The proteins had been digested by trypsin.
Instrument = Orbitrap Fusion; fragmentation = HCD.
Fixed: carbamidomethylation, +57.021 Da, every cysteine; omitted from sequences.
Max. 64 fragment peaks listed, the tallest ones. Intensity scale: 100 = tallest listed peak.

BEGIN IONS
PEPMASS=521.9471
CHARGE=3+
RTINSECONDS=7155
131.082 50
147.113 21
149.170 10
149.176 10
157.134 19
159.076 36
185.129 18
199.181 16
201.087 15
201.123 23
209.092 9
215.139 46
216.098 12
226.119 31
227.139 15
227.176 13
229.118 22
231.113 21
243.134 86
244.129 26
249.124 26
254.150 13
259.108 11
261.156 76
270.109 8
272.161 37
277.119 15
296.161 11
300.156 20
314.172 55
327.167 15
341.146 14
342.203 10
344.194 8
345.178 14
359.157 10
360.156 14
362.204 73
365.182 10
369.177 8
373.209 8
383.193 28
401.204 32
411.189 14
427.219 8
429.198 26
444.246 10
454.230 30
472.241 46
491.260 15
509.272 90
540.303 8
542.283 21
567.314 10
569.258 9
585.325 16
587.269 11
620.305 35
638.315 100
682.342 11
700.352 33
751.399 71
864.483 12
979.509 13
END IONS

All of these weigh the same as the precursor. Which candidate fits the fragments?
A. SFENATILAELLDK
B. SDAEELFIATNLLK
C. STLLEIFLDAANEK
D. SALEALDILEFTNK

Answer: D
The number of matched b and y ions is 1 for A, 1 for B, 2 for C and 15 for D.

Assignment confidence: 99%
Interpreted peaks:
147.11  y1
261.16  y2
131.08  y2(2+)
362.20  y3
509.27  y4
638.32  y5
751.40  y6
864.48  y7
979.51  y8
159.08  b2
272.16  b3
401.20  b4
472.24  b5
585.33  b6
700.35  b7
244.13  y2-NH3
344.19  y3-H2O
345.18  y3-NH3
491.26  y4-H2O
620.31  y5-H2O
254.15  b3-H2O
383.19  b4-H2O
454.23  b5-H2O
567.31  b6-H2O
682.34  b7-H2O
373.21  a4
444.25  a5
157.13  int AL-CO
185.13  int AL
199.18  int IL-CO
201.09  int EA
201.12  int LD-CO
215.14  int LE-CO
216.10  int TN
227.18  int IL
229.12  int LD
231.11  int FT-H2O
243.13  int LE
249.12  int FT
259.11  int EF-H2O
277.12  int EF
296.16  int ALE-H2O
300.16  int ALD
314.17  int ALE
342.20  int LDI
429.20  int EALD